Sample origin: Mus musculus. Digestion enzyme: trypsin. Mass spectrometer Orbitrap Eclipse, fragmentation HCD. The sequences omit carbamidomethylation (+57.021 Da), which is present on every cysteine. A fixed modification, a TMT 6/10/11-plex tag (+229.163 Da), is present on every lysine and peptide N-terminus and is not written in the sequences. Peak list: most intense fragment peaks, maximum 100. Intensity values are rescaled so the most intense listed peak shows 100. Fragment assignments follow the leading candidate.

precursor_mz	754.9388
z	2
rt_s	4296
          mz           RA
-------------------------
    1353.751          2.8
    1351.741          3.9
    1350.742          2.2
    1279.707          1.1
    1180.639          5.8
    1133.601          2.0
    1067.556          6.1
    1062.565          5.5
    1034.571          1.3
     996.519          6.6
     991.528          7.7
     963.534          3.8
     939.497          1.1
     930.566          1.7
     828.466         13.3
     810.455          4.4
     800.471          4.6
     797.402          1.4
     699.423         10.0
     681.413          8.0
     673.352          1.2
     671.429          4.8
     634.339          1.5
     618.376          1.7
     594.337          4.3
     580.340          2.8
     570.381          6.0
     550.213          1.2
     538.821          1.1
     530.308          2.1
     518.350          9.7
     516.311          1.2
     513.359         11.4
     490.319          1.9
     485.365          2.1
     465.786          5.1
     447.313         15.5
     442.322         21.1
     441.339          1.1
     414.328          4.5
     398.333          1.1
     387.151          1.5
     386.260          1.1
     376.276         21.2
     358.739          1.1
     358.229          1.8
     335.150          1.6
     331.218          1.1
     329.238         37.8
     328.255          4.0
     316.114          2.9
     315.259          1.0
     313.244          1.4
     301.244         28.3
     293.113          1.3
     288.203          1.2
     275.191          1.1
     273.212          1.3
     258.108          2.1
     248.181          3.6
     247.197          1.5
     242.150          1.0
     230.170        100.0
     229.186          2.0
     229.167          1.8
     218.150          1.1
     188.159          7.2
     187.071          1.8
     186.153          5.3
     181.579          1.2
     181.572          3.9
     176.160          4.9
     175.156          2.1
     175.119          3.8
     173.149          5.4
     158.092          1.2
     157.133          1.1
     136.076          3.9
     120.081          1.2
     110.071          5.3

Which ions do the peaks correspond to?
136.076 -> imm. Y, 187.071 -> internal GQ[Deamidated], 230.170 -> whole tag, 242.150 -> internal LAG, 258.108 -> internal AGQ[Deamidated], 293.113 -> internal EY, 301.244 -> a1, 316.114 -> internal GQ[Deamidated]E, 329.238 -> b1, 376.276 -> y1, 387.151 -> internal AGQ[Deamidated]E, 414.328 -> a2, 442.322 -> b2, 447.313 -> y2, 485.365 -> a3, 513.359 -> b3, 518.350 -> y3, 570.381 -> b4, 671.429 -> a5, 681.413 -> y4, 699.423 -> b5, 800.471 -> a6, 810.455 -> y5, 828.466 -> b6, 939.497 -> y6, 963.534 -> a7, 991.528 -> b7, 996.519 -> y7, 1034.571 -> a8, 1062.565 -> b8, 1067.556 -> y8, 1133.601 -> b9, 1180.639 -> y9

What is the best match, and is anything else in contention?
VLAGQ[Deamidated]EYAAK
Probability: 0.99

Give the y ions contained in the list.
y1, y2, y3, y4, y5, y6, y7, y8 and y9.

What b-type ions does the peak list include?
b1, b2, b3, b4, b5, b6, b7, b8 and b9.

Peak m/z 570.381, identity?
That peak, m/z 570.381, is b4: the first 4 residues (VLAG), charge 1+.